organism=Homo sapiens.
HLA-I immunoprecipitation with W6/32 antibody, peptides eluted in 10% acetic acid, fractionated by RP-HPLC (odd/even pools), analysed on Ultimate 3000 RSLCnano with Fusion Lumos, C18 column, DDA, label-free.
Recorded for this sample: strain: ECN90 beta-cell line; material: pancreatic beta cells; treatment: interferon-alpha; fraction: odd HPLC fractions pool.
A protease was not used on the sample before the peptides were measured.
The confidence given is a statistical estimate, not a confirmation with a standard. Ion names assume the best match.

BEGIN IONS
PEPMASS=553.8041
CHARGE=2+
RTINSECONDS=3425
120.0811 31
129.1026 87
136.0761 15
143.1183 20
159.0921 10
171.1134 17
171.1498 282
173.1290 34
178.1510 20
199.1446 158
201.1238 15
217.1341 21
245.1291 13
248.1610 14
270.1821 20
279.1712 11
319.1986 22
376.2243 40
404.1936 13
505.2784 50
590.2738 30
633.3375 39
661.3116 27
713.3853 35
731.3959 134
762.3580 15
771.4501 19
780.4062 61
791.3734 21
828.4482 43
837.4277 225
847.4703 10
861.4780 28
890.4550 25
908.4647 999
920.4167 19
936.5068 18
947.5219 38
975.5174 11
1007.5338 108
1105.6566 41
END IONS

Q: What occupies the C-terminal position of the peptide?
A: K = lysine.

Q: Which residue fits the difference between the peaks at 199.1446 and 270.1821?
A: Observed 71.0375, residue mass 71.0371, matched to alanine (A).

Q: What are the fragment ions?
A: y(8) 908.4647, a(2) 171.1498, y(7) 837.4277, b(2) 199.1446, y(9) 1007.5338, y(1)-H2O 129.1026, y(6) 780.4062, y(4) 505.2784, y(5) 633.3375, immonium F 120.0811, y(8)-H2O 890.4550, y(3) 319.1986, b(3) 270.1821, int(VA-CO) 143.1183, int(VA) 171.1134, y(2) 248.1610, int(AGFQ) 404.1936, immonium W 159.0921

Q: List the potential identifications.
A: VVAGFQWATK [very high]

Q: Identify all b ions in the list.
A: b2 and b3.

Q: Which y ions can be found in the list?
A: y2, y3, y4, y5, y6, y7, y8 and y9.

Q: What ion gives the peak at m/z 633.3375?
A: At m/z 633.3375: y(5), corresponding to the last 5 residues (QWATK), charge 1+.

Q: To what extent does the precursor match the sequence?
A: Theoretical m/z = 553.8033, thus error = +1.5 ppm.